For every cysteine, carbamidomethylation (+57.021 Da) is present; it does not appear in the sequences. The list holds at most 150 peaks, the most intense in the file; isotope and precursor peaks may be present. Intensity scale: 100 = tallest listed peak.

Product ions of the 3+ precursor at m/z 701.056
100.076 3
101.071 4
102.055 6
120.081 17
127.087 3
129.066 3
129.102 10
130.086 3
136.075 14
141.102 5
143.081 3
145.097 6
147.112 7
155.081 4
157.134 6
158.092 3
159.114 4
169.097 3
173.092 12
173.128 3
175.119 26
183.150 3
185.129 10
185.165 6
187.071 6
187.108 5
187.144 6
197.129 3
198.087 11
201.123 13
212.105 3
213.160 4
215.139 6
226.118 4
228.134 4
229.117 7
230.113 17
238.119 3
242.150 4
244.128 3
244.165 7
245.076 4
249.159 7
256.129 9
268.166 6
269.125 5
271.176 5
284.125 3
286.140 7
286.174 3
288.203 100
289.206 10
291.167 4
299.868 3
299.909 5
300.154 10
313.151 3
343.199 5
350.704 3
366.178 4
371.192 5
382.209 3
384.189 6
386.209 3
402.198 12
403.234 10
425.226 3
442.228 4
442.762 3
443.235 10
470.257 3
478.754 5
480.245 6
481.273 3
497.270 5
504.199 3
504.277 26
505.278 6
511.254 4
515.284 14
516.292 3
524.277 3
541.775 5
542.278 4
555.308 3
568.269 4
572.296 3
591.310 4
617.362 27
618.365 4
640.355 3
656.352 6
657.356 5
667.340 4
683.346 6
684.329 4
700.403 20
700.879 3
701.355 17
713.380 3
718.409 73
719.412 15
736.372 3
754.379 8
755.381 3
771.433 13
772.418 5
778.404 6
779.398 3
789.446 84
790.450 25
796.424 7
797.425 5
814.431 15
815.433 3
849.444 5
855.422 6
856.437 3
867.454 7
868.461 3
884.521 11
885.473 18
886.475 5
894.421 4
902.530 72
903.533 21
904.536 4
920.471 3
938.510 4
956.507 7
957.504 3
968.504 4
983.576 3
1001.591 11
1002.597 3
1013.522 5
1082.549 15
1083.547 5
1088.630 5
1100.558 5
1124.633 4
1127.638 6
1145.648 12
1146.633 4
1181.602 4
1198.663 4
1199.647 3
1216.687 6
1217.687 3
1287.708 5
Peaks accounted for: {"175.119": "y1 +R", "288.203": "y2 +I", "403.234": "y3 +D", "504.277": "y4 +T", "617.362": "y5 +I", "718.409": "y6 +T", "789.446": "y7 +A", "902.530": "y8 +L", "1001.591": "y9 +V", "1088.630": "y10 +S", "1145.648": "y11 +G", "1216.687": "y12 +A", "173.092": "b2 +AT", "402.198": "b4 +TQ", "515.284": "b5 +I", "814.431": "b8 +GEI", "885.473": "b9 +A", "956.507": "b10 +A", "1013.522": "b11 +G", "1100.558": "b12 +S", "158.092": "y1-NH3", "271.176": "y2-NH3", "244.128": "y4-NH3++", "350.704": "y6-H2O++", "771.433": "y7-H2O", "772.418": "y7-NH3", "884.521": "y8-H2O", "442.762": "y8-H2O++", "1127.638": "y11-H2O", "155.081": "b2-H2O", "256.129": "b3-H2O", "384.189": "b4-H2O", "497.270": "b5-H2O", "796.424": "b8-H2O", "867.454": "b9-H2O", "1082.549": "b12-H2O", "145.097": "a2", "129.066": "internal AG", "143.081": "internal AA", "157.134": "internal IA-CO", "159.114": "internal SV-CO", "169.097": "internal SV-H2O", "185.129": "internal IA", "185.165": "internal VL-CO", "187.071": "internal GE", "187.108": "internal SV", "187.144": "internal TI-CO", "197.129": "internal TI-H2O", "201.123": "internal DI-CO", "212.105": "internal TQ-H2O", "213.160": "internal VL", "215.139": "internal TI", "229.117": "internal DI", "230.113": "internal TQ", "242.150": "internal QI", "268.166": "internal LAT-H2O", "286.174": "internal LAT", "300.154": "internal IGE", "343.199": "internal TQI", "371.192": "internal GEIA", "101.071": "immonium Q", "102.055": "immonium E", "289.206": "y2 13C", "505.278": "y4 13C", "516.292": "b5 13C", "618.365": "y5 13C", "719.412": "y6 13C", "790.450": "y7 13C", "797.425": "b8-H2O 13C", "815.433": "b8 13C", "868.461": "b9-H2O 13C", "886.475": "b9 13C", "903.533": "y8 13C", "904.536": "y8 13C2", "957.504": "b10 13C", "1002.597": "y9 13C", "1083.547": "b12-H2O 13C", "1217.687": "y12 13C"}
Sequence: ATTQIGEIAAGSVLATITDIR (very high)
Calculated mass: 2100.1426 Da; Matched intensity: 71%; Bonds covered: 16 of 20; Measured neutral mass: 2100.146 Da; Order taken from the database: A1-T2, T3-Q4, G6-I8

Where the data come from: Enzyme: trypsin. Instrument for these spectra: Q Exactive HF.